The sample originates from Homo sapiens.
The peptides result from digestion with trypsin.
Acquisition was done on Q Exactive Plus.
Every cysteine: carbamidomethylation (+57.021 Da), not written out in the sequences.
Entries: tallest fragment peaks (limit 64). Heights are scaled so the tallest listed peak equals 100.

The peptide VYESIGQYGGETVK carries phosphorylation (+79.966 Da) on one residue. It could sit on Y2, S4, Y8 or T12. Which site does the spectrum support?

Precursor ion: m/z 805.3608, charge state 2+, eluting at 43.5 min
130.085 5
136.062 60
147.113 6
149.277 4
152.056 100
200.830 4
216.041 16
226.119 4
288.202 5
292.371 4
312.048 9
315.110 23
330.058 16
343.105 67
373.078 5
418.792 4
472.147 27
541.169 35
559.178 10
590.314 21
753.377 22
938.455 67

With the modification at Y2, the peptide reads VY(ph)ESIGQYGGETVK. On the basis of b2 at 343.105 and b3 at 472.147, the site that fits is Y2, not S4. Fits Y2, not Y8: b2 at 343.105, b3 at 472.147 and y9 at 938.455. Putting the modification on Y2 matches b2 at 343.105, b3 at 472.147 and y9 at 938.455; putting it on T12 does not.

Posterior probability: 99%
Ions assigned: 130.09: y1-NH3, 147.11: y1, 216.04: imm. Y(ph), 315.11: a2, 343.11: b2, 373.08: int. Y(ph)E, 472.15: b3, 541.17: b4-H2O, 559.18: b4, 590.31: y6, 753.38: y7, 938.46: y9